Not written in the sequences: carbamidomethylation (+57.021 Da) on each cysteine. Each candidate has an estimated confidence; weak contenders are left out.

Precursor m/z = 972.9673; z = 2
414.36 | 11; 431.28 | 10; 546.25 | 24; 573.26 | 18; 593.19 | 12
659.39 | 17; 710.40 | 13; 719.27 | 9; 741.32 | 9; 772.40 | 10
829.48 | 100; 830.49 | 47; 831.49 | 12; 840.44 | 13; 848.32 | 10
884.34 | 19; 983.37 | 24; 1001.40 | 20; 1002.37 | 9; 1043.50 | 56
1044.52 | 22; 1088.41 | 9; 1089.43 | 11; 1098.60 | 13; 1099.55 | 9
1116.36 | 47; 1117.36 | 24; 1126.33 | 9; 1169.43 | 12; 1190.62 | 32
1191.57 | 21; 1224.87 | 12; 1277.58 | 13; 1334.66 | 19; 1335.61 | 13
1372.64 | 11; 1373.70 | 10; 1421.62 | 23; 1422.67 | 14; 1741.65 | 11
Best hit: YGTSDSGSFVN[Deamidated]GLLDQVGK, 99%
PTMs: deamidation on N11
Calculated monoisotopic mass: 1943.9113 Da
Precursor mass error: +4.5 ppm
Species: Bdellovibrio bacteriovorus
Observed mass: 1943.920 Da
What each peak is: 829.48 -> y8; 1043.50 -> y10; 1116.36 -> b11; 830.49 -> y8 iso1; 1190.62 -> y11; 1117.36 -> b11 iso1; 983.37 -> b10-H2O; 546.25 -> y5; 1421.62 -> y14; 1044.52 -> y10 iso1; 1191.57 -> y11 iso1; 1001.40 -> b10; 884.34 -> b9-H2O; 1334.66 -> y13; 659.39 -> y6; 1422.67 -> y14 iso1; 1335.61 -> y13 iso1; 1277.58 -> y12; 593.19 -> b6-H2O; 1741.65 -> b17; 431.28 -> y4; 772.40 -> y7; 1088.41 -> a11; 1002.37 -> b10 iso1

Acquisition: Sample conditions: organism: Bdellovibrio bacteriovorus; material: cells; extract: sucrose gradient top fraction (soluble cytosolic proteins); method: LTQ Orbitrap Velos, CID, 120 min stepped gradient. Enzyme used for proteolysis: trypsin. The fragmentation method was CID. Fragment tolerance: 0.5 m/z.